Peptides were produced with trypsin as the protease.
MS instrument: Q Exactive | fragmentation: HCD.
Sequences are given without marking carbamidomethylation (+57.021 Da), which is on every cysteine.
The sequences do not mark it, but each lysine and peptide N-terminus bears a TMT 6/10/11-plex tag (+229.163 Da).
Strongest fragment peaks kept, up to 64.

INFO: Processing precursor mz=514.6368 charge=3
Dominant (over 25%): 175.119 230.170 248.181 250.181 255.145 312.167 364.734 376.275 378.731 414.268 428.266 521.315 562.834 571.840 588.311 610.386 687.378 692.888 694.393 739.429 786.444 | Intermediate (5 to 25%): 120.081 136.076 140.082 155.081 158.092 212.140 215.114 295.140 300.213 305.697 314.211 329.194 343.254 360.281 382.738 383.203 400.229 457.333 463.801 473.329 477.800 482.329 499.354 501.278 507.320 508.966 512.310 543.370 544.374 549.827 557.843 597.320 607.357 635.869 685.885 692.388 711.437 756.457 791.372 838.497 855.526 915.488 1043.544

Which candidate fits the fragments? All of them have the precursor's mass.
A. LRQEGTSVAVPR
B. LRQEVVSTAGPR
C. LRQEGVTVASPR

B

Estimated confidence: 0.99
Explained peaks: y_6 = 588.311; b_4^2 = 378.731; b_4-NH3 = 739.429; y_7 = 687.378; y_2-NH3 = 255.145; whole tag = 230.170; y_1 = 175.119; y_3-NH3 = 312.167; b_7^2 = 521.315; b_2^2 = 250.181; b_3-NH3 = 610.386; b_8-H2O^2 = 562.834; b_8^2 = 571.840; b_5^2 = 428.266; y_8 = 786.444; y_5 = 501.278; b_2-NH3 = 482.329; b_5-NH3 = 838.497; y_1-NH3 = 158.092; b_6^2 = 477.800; b_10^2 = 635.869; y_4 = 400.229; y_3 = 329.194; b_7-H2O^2 = 512.310; b_9^2 = 607.357; y_10 = 1043.544; b_3-NH3^2 = 305.697; int. GP = 155.081; b_2 = 499.354; b_1 = 343.254; b_5 = 855.526; y_9 = 915.488; y_4-NH3 = 383.203; b_4 = 756.457; precursor-NH3^3 = 508.966; b_3^2 = 314.211